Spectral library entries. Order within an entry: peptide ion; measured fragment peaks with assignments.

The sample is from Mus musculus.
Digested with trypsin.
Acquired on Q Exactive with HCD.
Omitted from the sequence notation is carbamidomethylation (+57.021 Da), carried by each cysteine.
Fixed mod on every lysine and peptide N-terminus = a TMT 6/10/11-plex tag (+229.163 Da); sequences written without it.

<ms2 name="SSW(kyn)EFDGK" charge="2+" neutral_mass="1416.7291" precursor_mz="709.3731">
<mass_to_charge>102.056 110.072 120.081 173.150 174.055 175.119 175.156 176.160 186.153 188.160 230.170 248.181 289.208 317.203 376.241 376.276 403.250 404.234 421.261 433.298 490.323 548.325 594.309 603.408 695.352 695.395 700.368 723.352 806.423 824.440 842.425 870.419 985.448 997.484 1060.471 1189.577 1243.601 1259.610 1260.611 1262.620</mass_to_charge>
<rel>2.9 12.8 4.4 6.4 3.1 6.8 3.6 6.7 8.1 10.6 87.2 3.6 9.7 18.4 6.2 12.8 2.9 7.8 22.7 100.0 5.6 9.2 14.5 2.7 6.5 8.7 5.0 17.0 3.0 4.5 5.0 5.4 30.9 4.5 3.3 2.7 3.4 3.7 12.3 12.0</rel>
<ion>"imm E" "" "imm F" "" "" "" "" "" "" "" "cleaved tag" "" "a1" "b1" "a2" "y1" "" "b2" "" "y2" "" "y3" "b3" "" "a4" "y4" "precursor-H2O(2+)" "b4" "y5-H2O" "y5" "a5" "b5" "b6" "y6-NH3" "" "" "" "" "" ""</ion>
</ms2>
Conf.: strong, 90%

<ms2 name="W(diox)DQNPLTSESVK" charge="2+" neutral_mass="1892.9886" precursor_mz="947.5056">
<mass_to_charge>100.097 101.072 102.055 105.331 109.820 110.072 120.081 138.055 147.892 154.988 175.120 185.443 199.071 215.865 226.119 230.171 247.197 248.181 312.193 376.276 420.246 448.240 475.345 491.284 523.344 562.376 563.266 583.297 760.344 777.368 778.452 780.450 805.367 838.366 879.501 933.996 994.002 1011.544 1089.633 1493.691</mass_to_charge>
<rel>4.4 4.7 4.6 3.9 4.6 8.6 21.5 4.6 4.3 3.7 8.4 4.0 4.0 4.0 4.0 100.0 33.4 4.6 4.0 68.1 7.3 8.5 6.4 6.1 5.6 19.4 56.6 4.5 6.6 4.7 5.0 5.8 41.7 4.9 15.7 6.4 8.5 6.5 15.4 5.1</rel>
<ion>"" "imm Q" "imm E" "" "" "" "" "" "" "" "" "" "" "" "" "cleaved tag" "" "" "PLT internal" "y1" "a1" "b1" "y2" "" "" "y3" "b2" "" "" "a4" "y5" "" "b4" "" "y6" "" "" "" "y8" ""</ion>
</ms2>
Conf.: strong, 90%